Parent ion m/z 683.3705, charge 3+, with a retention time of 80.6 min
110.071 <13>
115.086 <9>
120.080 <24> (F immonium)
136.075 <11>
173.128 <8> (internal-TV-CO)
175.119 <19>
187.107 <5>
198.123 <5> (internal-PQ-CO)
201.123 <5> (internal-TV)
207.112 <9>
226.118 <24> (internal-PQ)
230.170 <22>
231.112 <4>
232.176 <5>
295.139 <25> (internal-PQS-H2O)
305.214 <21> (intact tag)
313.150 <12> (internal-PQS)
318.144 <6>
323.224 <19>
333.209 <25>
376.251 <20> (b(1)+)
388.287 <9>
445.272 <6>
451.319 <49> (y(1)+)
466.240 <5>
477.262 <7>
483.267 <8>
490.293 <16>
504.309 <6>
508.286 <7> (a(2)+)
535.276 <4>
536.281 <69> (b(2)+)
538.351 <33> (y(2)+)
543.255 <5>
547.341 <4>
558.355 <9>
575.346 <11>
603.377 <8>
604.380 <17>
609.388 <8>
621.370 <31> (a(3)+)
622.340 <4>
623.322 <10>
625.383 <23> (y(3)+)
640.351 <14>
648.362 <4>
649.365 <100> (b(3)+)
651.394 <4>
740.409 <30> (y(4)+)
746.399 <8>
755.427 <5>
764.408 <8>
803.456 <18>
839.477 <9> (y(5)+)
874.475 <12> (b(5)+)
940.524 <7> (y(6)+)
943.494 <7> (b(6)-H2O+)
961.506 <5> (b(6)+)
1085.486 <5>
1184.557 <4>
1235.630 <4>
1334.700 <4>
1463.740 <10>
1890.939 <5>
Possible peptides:
1) (+304.21)-AC(+57.02)IPQSFTVDSSK(+304.21)	99%
Calculated monoisotopic mass: 2047.0905 Da
Precursor error: -0.4 ppm
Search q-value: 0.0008
Source protein: Filamin-B (Flnb, Q80X90)
Location: 1437-1449
Taxon: Mus musculus
Measured neutral mass: 2047.090 Da
Order taken from the database: P4-Q5

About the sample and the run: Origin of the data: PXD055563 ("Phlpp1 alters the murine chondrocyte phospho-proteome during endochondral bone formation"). The sample derives from Mus musculus. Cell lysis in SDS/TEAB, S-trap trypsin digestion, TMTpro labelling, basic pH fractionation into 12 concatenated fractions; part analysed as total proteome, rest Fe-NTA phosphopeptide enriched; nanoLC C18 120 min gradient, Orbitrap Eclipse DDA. Experimental condition: material: chondrocytes; extract: total protein (unenriched); fraction: 09. Protease for the digest: trypsin.